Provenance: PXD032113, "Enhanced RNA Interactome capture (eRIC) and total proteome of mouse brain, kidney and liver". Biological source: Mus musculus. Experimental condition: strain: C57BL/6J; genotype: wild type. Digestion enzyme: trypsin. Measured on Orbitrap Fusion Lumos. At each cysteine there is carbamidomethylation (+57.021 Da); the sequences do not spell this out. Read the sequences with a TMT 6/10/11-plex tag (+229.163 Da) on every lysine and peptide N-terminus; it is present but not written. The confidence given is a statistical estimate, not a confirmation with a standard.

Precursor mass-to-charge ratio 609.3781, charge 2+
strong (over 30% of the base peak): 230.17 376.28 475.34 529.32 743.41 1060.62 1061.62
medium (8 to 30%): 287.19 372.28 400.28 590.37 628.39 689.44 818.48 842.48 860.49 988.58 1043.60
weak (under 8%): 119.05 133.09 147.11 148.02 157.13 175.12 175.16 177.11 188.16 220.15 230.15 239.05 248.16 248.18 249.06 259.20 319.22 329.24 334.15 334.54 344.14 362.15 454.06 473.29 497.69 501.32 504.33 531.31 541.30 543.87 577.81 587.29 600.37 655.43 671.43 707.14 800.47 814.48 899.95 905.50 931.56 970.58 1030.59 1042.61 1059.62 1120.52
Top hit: GLEVDVK 99%
Modifications: only the fixed ones; Formula: C49[13C]8H98N10[15N]2O16; Theoretical neutral mass: 1216.7433 Da; Precursor mass error: -1.3 ppm; Organism: Mus musculus
Matched peaks:
  230.17 tag ion
  259.20 a(1)
  287.19 b(1)
  344.14 int(EVD)
  372.28 a(2)
  376.28 y(1)
  400.28 b(2)
  475.34 y(2)
  501.32 a(3)
  529.32 b(3)
  590.37 y(3)
  600.37 parent-H2O 2+
  628.39 b(4)
  671.43 y(4)-H2O
  689.44 y(4)
  743.41 b(5)
  800.47 y(5)-H2O
  814.48 a(6)
  818.48 y(5)
  842.48 b(6)
  931.56 y(6)